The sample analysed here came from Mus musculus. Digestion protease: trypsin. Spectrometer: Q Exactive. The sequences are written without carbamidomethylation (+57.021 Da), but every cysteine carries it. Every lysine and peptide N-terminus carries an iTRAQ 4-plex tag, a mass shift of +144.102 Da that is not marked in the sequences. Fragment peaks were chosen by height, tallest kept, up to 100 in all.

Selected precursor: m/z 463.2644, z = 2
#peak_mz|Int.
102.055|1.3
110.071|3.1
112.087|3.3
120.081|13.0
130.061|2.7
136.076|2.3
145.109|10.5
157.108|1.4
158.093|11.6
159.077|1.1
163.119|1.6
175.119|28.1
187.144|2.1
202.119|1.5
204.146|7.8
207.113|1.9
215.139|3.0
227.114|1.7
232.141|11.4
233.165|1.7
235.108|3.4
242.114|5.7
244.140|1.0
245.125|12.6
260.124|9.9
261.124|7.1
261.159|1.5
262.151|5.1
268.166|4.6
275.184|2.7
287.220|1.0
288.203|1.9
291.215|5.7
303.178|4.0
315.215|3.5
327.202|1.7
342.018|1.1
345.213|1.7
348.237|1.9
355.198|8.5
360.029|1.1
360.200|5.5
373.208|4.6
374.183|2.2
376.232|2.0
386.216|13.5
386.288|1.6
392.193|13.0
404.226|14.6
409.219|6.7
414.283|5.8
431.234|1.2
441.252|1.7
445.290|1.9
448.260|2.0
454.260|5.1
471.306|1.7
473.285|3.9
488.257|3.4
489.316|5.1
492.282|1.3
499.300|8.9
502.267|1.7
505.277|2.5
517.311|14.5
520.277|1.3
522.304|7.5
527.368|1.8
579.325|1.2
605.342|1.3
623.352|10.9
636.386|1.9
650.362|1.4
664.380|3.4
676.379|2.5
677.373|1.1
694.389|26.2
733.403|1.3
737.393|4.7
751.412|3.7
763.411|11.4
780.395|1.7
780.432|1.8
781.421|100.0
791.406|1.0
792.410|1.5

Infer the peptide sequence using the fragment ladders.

The precursor at m/z 463.2644, charge 2+, has a neutral mass of 924.514 Da.

y fragments, read from the C-terminus, starting with one water and one proton (19.018):
y1 175.119: +156.101 = R
y2 262.151: +87.032 = S
y3 409.219: +147.068 = F
y4 522.304: +113.085 = L/I
y5 623.352: +101.048 = T
y6 694.389: +71.037 = A
Going from the last y ion to the whole peptide (MH+): 231.13 = S with the terminal +144.10

b series, N-terminal end first, starting from the mass of a proton (1.007):
b1 232.141: +231.134 = S with the terminal +144.10
b2 303.178: +71.037 = A
b3 404.226: +101.048 = T
b4 517.311: +113.085 = L/I
b5 664.380: +147.069 = F
b6 751.412: +87.032 = S
What is left from the last b ion to MH+ less water: 156.10 = R

The matching sequence is SATLFSR, which has a calculated mass of 924.515 Da. The steps do not tell L from I, so the letters chosen there are not shown by the ladders.

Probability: 99%
Annotation:
175.119: y1
694.389: y6
404.226: b3
517.311: b4
386.216: b3-18
120.081: Imm-F
392.193: y3-17
245.125: y2-17
158.093: y1-17
232.141: b1
623.352: y5
145.109: intact tag
499.300: b4-18
204.146: a1
522.304: y4
409.219: y3
454.260: precursor-18^2
262.151: y2
489.316: a4
303.178: b2
751.412: b6
664.380: b5
235.108: int(FS)
112.087: Imm-R-17
215.139: int(TL)
275.184: a2
505.277: y4-17
676.379: y6-18
187.144: int(TL-28)
376.232: a3
636.386: a5
207.113: int(FS-28)
233.165: int(LF-28)
261.159: int(LF)
157.108: y1-18
733.403: b6-18
605.342: y5-18
244.140: y2-18